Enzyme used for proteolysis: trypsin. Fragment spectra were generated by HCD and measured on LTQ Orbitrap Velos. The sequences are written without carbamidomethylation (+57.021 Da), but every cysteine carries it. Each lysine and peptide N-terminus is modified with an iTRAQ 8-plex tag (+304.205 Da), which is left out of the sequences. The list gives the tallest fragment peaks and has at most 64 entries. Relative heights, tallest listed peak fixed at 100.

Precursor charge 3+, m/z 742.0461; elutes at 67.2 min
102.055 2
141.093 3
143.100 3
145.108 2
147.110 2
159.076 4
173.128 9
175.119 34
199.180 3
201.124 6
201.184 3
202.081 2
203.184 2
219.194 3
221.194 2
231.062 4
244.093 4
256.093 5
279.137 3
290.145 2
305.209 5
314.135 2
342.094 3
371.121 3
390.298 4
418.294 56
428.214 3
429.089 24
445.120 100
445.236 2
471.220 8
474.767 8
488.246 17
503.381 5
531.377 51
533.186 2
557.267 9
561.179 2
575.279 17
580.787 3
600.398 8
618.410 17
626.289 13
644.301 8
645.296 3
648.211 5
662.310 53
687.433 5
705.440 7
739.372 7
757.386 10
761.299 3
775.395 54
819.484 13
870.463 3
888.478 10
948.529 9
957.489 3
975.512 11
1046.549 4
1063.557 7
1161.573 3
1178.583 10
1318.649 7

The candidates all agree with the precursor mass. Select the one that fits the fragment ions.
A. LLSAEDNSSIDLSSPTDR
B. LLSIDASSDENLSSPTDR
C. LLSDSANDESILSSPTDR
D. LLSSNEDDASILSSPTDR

LLSSNEDDASILSSPTDR, candidate D. The counts of b and y ions that match are 9 for A, 10 for B, 11 for C and 18 for D.

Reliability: 99%
What each peak is:
102.055: immonium E
159.076: internal-AS
173.128: internal-LS-28
175.119: y1
201.124: internal-LS
202.081: internal-SN
231.062: internal-DD
244.093: internal-NE
279.137: y5-18^2
290.145: y2
305.209: tag ion
314.135: internal-PTD
390.298: a1
418.294: b1
471.220: y4-17
488.246: y4
503.381: a2
531.377: b2
557.267: y5-18
575.279: y5
600.398: b3-18
618.410: b3
644.301: y6-18
645.296: y6-18+i
662.310: y6
687.433: b4-18
705.440: b4
757.386: y7-18
775.395: y7
819.484: b5
870.463: y8-18
888.478: y8
948.529: b6
975.512: y9
1046.549: y10
1063.557: b7
1161.573: y11
1178.583: b8
1318.649: b10-18